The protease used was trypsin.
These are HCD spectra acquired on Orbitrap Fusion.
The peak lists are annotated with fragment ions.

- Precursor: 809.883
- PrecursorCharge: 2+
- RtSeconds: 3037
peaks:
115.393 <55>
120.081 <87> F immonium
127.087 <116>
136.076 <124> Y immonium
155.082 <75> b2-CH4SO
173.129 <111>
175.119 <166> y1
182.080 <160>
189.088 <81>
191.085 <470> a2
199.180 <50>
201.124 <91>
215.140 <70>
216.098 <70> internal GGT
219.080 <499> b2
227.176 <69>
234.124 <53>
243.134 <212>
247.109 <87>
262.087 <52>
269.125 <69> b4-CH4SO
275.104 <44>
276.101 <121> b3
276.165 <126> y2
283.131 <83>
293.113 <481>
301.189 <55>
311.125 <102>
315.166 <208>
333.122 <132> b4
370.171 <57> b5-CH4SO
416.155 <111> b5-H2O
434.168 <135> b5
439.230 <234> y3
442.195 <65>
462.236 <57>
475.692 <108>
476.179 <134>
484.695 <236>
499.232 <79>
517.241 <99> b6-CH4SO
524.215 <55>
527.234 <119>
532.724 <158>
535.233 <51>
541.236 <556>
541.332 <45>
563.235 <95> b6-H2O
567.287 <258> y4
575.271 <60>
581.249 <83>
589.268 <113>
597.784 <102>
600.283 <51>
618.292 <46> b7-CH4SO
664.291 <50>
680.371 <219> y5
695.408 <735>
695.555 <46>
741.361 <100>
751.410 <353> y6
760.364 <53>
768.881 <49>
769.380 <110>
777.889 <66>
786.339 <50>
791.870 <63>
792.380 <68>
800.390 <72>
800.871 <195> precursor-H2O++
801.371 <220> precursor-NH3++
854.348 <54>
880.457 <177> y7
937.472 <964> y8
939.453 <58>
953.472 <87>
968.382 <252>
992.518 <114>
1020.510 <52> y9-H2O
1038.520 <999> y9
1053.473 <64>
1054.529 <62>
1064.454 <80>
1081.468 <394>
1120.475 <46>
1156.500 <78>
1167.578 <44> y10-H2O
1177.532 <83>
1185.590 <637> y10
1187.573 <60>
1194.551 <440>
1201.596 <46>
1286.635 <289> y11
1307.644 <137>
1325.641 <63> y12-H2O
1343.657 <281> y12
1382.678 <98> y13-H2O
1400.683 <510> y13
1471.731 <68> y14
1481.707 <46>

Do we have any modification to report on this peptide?
Yes. To report: oxidation on M1.

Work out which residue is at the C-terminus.
Arginine [R].

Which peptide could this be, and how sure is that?
M[+15.9949]AGGTFTGEALQYTR, probability 99%